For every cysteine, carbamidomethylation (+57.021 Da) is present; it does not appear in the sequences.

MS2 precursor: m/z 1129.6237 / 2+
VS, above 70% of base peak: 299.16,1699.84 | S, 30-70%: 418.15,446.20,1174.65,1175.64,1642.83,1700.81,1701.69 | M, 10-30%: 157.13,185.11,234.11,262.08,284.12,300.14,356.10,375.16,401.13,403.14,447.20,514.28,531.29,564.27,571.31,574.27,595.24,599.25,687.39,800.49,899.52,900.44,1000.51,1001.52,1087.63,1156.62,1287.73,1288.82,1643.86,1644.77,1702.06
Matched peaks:
| m/z | ion |
|---|---|
| 574.27 | y_5 |
| 687.39 | y_6 |
| 800.49 | y_7 |
| 899.52 | y_8 |
| 1000.51 | y_9 |
| 1087.63 | y_10 |
| 1174.65 | y_11 |
| 1287.73 | y_12 |
| 1642.83 | y_15 |
| 1699.84 | y_16 |
| 185.11 | b_2 |
| 299.16 | b_3 |
| 446.20 | b_4 |
| 1156.62 | y_11-H2O |
| 599.25 | b_6-NH3 |
| 418.15 | a_4 |
| 531.29 | a_5 |
| 157.13 | a_2 or y_1-H2O |
| 1175.64 | y_11 13C |
| 1643.86 | y_15 13C |
| 1700.81 | y_16 13C |
Rank 1: ALNFIGPEEISSTVILTALNR (prob. 0.99)
Theoretical neutral mass: 2257.2318 Da
Error: +0.5 ppm
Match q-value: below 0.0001
Organism: Trichodesmium erythraeum
Order not fixed by the main ion series: A1-L2, P7-E9, T17-R21

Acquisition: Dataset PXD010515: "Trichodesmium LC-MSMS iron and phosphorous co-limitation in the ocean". The sample derives from Trichodesmium erythraeum IMS101. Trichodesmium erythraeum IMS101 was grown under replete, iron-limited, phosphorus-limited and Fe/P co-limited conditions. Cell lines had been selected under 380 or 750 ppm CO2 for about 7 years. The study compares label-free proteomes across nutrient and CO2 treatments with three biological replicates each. The sample: strain: IMS101. Cleaved with trypsin. Spectra were acquired on Orbitrap Fusion. Expect fragment mass errors of up to 0.5 m/z.